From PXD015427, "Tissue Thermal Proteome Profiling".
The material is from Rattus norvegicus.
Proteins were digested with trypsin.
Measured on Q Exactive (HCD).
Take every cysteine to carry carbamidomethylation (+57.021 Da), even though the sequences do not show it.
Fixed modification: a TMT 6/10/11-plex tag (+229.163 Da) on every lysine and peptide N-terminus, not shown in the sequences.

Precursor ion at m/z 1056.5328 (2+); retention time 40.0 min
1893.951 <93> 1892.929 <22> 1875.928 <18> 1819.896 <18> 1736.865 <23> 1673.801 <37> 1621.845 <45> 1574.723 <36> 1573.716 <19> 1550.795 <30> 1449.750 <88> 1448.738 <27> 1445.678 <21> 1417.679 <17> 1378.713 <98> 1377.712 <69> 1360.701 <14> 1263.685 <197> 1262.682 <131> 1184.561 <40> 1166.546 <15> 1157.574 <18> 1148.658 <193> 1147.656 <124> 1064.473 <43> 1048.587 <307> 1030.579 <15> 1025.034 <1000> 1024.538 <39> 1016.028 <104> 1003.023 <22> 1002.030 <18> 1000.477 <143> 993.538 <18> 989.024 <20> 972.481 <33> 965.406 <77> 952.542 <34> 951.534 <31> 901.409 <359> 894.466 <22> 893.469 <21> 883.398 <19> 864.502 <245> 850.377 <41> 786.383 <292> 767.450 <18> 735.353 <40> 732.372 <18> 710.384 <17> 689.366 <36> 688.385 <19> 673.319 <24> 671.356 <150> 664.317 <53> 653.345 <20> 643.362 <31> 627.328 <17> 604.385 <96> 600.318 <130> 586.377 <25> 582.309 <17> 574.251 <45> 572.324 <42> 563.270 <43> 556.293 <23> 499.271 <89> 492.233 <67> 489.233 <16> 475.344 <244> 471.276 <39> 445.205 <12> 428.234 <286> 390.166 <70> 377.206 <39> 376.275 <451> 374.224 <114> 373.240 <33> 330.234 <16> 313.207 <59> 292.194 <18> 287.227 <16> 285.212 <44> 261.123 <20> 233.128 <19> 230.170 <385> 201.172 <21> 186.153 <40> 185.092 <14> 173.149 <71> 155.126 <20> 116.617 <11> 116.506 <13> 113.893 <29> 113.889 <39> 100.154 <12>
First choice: M[Oxidation]DATAN[Deamidated]DVPSPYEVK, 0.99
PTMs: oxidation on M1 and deamidation on N6 | Chemical formula: C86[13C]8H148N18[15N]2O32S | Calculated monoisotopic mass: 2111.0498 Da | Precursor error: +0.6 ppm | Intensity explained: 62% | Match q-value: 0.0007 | Protein: Protein disulfide-isomerase A3 (Pdia3, P11598) | Residues: 434-448 | Precursor neutral mass: 2111.051 Da | Stretches of unproven order: none
Peak assignments:
whole tag	230.170
y1+	376.275
b1+	377.206
internal PYE	390.166
b2-CH4SO+	428.234
internal PSPY	445.205
y2+	475.344
internal PYEV	489.233
b2+	492.233
b3-CH4SO+	499.271
b3+	563.270
internal PSPYE	574.251
y3-H2O+	586.377
b4-CH4SO+	600.318
y3+	604.385
b4+	664.317
b5-CH4SO+	671.356
internal PSPYEV	673.319
b5+	735.353
y4+	767.450
b6-CH4SO+	786.383
b6+	850.377
y5+	864.502
b7-CH4SO+	901.409
y6+	951.534
y6+ iso1	952.542
b7+	965.406
b8-CH4SO+	1000.477
precursor-CH4SO++	1024.538
y7-H2O+	1030.579
y7+	1048.587
b8+	1064.473
y8+	1147.656
b10-CH4SO+	1184.561
y9+	1262.682
y9+ iso1	1263.685
y10+	1377.712
y10+ iso1	1378.713
y11+	1448.738
b13-CH4SO+	1573.716